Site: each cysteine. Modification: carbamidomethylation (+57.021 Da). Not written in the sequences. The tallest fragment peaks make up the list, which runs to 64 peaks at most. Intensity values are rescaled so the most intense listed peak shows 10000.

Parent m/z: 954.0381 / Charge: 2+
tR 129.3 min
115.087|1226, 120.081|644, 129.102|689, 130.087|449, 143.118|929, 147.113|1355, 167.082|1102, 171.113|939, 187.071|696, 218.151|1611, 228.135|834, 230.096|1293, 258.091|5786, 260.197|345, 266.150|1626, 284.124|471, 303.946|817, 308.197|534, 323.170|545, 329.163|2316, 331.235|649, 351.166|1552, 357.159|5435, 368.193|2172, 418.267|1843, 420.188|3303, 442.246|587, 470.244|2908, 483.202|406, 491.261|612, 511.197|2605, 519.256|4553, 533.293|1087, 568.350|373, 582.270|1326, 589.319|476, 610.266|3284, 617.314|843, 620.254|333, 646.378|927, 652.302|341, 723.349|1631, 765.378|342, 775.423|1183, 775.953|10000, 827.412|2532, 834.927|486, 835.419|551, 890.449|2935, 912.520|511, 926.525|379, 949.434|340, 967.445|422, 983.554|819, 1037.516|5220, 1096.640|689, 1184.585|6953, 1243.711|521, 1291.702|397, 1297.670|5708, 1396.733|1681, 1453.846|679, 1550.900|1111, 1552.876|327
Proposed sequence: AVGEPPLFLASSIFFAIK
Estimated confidence: 0.99
Modifications: none
Molecular formula: C94H143N19O23
Calculated mass: 1906.0604 Da
Mass error: +0.6 ppm
Intensity explained: 20%
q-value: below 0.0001
Order taken from the database: A1-V2, P6-L7, S11-F15
Assignments: y1 at 147.113, y2 at 260.197, y3 at 331.235, y8 at 912.520, y9 at 983.554, y10 at 1096.640, y11 at 1243.711, y13 at 1453.846, y14 at 1550.900, y14^2 at 775.953, b2 at 171.113, b3 at 228.135, y1-H2O at 129.102, y1-NH3 at 130.087, a2 at 143.118, F immonium at 120.081

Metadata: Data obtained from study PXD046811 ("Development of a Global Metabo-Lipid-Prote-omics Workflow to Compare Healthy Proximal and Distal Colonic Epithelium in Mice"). The origin of the sample is Mus musculus. Sample conditions: genotype: wild type; health: healthy. Protease for the digest: trypsin. How were the spectra acquired? On Q Exactive HF-X, using HCD.